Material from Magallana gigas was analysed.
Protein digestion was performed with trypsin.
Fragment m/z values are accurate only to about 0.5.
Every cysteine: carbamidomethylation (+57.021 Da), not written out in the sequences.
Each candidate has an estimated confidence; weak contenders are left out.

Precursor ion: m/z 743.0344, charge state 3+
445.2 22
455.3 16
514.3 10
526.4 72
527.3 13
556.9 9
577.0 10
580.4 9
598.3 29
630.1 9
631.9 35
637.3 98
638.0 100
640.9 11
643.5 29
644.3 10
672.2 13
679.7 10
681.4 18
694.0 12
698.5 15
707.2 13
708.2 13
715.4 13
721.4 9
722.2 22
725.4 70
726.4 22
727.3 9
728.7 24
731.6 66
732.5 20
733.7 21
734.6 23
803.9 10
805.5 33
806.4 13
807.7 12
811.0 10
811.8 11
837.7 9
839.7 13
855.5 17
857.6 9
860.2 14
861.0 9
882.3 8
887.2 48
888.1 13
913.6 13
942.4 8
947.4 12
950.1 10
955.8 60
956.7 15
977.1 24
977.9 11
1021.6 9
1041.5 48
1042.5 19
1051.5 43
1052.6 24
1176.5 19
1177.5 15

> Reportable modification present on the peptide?
No, none to report.

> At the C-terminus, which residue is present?
K, lysine.

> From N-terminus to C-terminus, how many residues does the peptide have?
The peptide has 18 residues.

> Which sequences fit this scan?
1. WMHYITDQTPVEKPPEQK 99%

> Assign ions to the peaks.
[(598.3, "y(5)"), (726.4, "y(6)"), (855.5, "y(7)"), (1051.5, "y(9)"), (526.4, "y(9)^2+"), (577.0, "y(10)^2+"), (640.9, "y(11)^2+"), (698.5, "y(12)^2+"), (805.5, "y(14)^2+"), (887.2, "y(15)^2+"), (955.8, "y(16)^2+"), (947.4, "b(7)"), (1176.5, "b(9)"), (637.3, "b(10)^2+"), (977.1, "b(16)^2+"), (727.3, "y(6) M+1"), (1052.6, "y(9) M+1"), (1177.5, "b(9) M+1")]

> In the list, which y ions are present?
y5, y6, y7, y9, y10, y11, y12, y14, y15 and y16.

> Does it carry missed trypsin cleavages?
No, none.

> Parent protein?
NADH dehydrogenase [ubiquinone] 1 alpha subcomplex subunit 12 (CGI_10012715, K1QUC2), residues 106 to 123; it is shared, with other genes numbering 2.